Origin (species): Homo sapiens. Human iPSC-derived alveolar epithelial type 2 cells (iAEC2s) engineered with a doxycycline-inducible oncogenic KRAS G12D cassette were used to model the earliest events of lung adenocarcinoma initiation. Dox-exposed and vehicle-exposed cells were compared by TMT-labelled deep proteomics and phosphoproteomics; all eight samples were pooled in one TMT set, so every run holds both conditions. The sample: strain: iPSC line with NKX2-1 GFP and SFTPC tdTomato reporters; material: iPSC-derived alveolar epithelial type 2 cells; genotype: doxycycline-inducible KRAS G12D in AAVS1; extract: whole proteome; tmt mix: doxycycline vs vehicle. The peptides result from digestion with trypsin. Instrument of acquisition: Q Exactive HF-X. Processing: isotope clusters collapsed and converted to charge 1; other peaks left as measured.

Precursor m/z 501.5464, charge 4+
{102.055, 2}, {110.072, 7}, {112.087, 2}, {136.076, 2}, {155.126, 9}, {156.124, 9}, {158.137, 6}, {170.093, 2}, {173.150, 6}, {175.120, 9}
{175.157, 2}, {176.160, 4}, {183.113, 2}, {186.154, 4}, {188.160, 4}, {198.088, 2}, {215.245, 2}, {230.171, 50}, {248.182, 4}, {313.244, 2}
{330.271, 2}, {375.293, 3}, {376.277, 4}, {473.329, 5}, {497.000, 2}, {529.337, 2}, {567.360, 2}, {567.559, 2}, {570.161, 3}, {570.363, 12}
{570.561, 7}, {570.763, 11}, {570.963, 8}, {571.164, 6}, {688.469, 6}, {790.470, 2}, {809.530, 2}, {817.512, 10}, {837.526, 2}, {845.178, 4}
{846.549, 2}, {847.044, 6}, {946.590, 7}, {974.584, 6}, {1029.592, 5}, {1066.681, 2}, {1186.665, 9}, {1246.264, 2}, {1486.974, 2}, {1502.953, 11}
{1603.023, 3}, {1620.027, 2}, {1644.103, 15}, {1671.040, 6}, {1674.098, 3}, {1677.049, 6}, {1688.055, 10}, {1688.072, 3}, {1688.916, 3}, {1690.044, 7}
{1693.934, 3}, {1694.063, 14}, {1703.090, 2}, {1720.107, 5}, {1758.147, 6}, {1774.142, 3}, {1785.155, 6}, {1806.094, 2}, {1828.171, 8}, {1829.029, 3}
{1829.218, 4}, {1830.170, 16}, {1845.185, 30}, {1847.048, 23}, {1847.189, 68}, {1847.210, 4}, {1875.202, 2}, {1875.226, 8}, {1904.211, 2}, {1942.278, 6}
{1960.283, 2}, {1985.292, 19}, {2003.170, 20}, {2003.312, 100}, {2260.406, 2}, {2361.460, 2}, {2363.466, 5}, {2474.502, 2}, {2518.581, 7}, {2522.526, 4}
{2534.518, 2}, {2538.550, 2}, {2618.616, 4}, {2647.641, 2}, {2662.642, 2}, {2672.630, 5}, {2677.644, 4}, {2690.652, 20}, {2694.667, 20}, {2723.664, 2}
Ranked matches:
1) [TMT6plex]-SK[TMT6plex]YHPDEVGK[TMT6plex]R (strong, 90%)
Modified residues: a TMT 6/10/11-plex tag on the N-terminus, a TMT 6/10/11-plex tag on K2 and a TMT 6/10/11-plex tag on K10 | Elemental formula: C81[13C]12H150N21[15N]3O24 | Precursor error: -0.2 ppm | Intensity explained: 18% | Backbone bonds with an ion: 5 of 10 | Source protein: Serrate RNA effector molecule homolog (SRRT, Q9BXP5) | Protein positions: 199-209 | Protein's organism: Homo sapiens | Observed mass: 2002.156 Da | Stretches of unproven order: S1-Y3, P5-D6, V8-K10
Ions assigned:
- 102.055: imm. E
- 110.072: imm. H
- 112.087: imm. R-NH3
- 136.076: imm. Y
- 175.120: y1
- 230.171: intact tag
- 688.469: y4
- 809.530: a3
- 817.512: y5
- 837.526: b3
- 946.590: a4
- 974.584: b4
- 1029.592: y7
- 1186.665: b6
- 2003.170: precursor